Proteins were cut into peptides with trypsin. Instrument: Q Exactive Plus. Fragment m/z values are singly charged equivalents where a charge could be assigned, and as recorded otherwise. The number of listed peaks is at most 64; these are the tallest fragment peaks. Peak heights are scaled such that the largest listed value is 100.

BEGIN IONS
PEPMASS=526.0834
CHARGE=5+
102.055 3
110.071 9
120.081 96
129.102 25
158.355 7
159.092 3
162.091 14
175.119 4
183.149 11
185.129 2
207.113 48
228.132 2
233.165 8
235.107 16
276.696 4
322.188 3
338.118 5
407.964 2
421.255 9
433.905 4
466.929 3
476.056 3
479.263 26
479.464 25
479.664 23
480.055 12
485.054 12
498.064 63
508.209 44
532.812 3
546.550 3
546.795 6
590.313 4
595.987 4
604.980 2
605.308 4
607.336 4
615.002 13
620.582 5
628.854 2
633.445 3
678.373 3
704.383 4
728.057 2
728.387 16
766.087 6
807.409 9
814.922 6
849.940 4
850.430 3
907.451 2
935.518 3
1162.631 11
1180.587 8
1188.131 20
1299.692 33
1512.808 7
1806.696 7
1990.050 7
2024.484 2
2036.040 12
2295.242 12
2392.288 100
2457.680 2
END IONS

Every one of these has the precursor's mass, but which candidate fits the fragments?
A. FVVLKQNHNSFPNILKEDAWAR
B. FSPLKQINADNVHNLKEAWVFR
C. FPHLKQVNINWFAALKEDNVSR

FSPLKQINADNVHNLKEAWVFR, option B. Looking at matched b and y ions, we get 1 for A, 18 for B and 2 for C.

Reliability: near certain, 99%
Explained peaks:
* 102.055 = E immonium
* 110.071 = H immonium
* 120.081 = F immonium
* 159.092 = W immonium
* 175.119 = y1
* 207.113 = a2
* 228.132 = internal IN
* 235.107 = b2
* 322.188 = y2
* 421.255 = y3
* 433.905 = y10^3
* 466.929 = y11^3
* 479.263 = y20^5
* 479.464 = y20^5 13C
* 479.664 = y20^5 13C2
* 590.313 = y4-NH3
* 604.980 = y15^3
* 607.336 = y4
* 678.373 = y5
* 728.057 = y18^3
* 807.409 = y6
* 849.940 = y14^2
* 935.518 = y7
* 1162.631 = y9
* 1188.131 = y20-NH3^2
* 1299.692 = y10
* 1512.808 = y12
* 2036.040 = y17-H2O
* 2295.242 = y19
* 2392.288 = y20